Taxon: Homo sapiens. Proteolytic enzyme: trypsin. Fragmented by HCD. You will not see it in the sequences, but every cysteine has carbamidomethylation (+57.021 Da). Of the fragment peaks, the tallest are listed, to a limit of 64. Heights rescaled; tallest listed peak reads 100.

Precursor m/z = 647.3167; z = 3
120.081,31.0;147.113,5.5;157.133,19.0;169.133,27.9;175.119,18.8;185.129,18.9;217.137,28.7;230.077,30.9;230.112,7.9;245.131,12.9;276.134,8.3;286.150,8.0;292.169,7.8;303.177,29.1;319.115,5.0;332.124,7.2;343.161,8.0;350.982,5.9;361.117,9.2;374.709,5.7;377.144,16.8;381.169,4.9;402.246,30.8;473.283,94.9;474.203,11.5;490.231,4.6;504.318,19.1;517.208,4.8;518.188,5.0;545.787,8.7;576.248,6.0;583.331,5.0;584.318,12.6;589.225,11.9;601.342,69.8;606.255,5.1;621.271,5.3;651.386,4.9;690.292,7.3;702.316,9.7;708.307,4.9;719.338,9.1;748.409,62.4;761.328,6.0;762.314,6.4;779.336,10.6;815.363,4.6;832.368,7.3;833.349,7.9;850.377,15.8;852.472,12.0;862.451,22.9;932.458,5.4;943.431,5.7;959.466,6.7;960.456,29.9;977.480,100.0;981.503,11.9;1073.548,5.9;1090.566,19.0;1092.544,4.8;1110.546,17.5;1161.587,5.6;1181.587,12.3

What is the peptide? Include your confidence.
LMNDFSAALN[+0.9840]NFQAVQR
Chance of being right: 0.95
Alternative assignments: nothing close

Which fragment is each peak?
175.119,y1
303.177,y2
402.246,y3
473.283,y4
601.342,y5
748.409,y6
374.709,y6++
862.451,y7
977.480,y8
1090.566,y9
545.787,y9++
245.131,b2
474.203,b4
621.271,b5
708.307,b6
779.336,b7
850.377,b8
286.150,y2-NH3
584.318,y5-NH3
960.456,y8-NH3
1073.548,y9-NH3
690.292,b6-H2O
761.328,b7-H2O
762.314,b7-NH3
832.368,b8-H2O
833.349,b8-NH3
217.137,a2
157.133,internal AL-CO
185.129,internal AL
230.077,internal ND
230.112,internal SAA
276.134,internal FQ
343.161,internal LN[+0.9840]N
361.117,internal MND
377.144,internal NDF
490.231,internal LN[+0.9840]NF
120.081,imm. F

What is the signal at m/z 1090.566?
The peak at m/z 1090.566 belongs to y9, i.e. the last 9 residues (LNNFQAVQR), charge 1+.

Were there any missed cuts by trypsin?
None were missed.

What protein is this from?
Syntaxin-12 (STX12, Q86Y82), residues 106 to 122.

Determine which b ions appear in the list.
b2, b4, b5, b6, b7 and b8.